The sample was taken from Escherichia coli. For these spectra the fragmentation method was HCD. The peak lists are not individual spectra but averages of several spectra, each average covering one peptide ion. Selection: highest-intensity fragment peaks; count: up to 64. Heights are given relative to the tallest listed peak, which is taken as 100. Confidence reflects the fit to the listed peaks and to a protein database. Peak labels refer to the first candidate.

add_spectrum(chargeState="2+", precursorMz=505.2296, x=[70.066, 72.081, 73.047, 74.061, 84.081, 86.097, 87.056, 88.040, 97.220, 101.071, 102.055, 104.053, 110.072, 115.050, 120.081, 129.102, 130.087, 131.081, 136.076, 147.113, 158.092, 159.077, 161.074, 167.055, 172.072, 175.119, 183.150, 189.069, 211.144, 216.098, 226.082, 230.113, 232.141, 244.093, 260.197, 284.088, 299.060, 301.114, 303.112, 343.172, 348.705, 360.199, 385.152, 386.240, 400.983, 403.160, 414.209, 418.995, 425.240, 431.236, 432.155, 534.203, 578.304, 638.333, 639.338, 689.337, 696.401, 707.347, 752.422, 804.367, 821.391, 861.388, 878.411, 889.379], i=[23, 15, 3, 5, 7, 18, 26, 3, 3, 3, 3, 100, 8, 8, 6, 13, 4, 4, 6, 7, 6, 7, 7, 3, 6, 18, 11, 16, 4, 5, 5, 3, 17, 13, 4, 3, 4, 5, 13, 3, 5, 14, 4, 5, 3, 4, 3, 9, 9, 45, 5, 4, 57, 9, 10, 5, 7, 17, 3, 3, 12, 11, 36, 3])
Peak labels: 104.053 immonium M, 578.304 y5, 431.236 y4, 878.411 y8, 87.056 immonium N, 175.119 y1, 707.347 y6, 232.141 y2, 189.069 b2, 360.199 y3, 303.112 b3, 244.093 int NE, 821.391 y7, 861.388 y8-NH3, 161.074 a2, 158.092 y1-NH3, 120.081 immonium F, 172.072 int GN, 301.114 int GNE, 689.337 y6-H2O, 226.082 int NE-H2O, 432.155 b4, 216.098 int NE-CO, 343.172 y3-NH3, 102.055 immonium E, 414.209 y4-NH3, 101.071 immonium Q, 804.367 y7-NH3
Leading candidate: MGNEFAQGR
Certainty: very high
Runners-up: none in contention
Modified residues: none
Molecular formula: C41H64N14O14S
Theoretical neutral mass: 1008.4447 Da
Share of listed intensity explained: 65%
Protein: 1,4-alpha-glucan branching enzyme GlgB (glgB, P07762)
Protein positions: 568-576
Taxon: Escherichia coli
Stretches of unproven order: none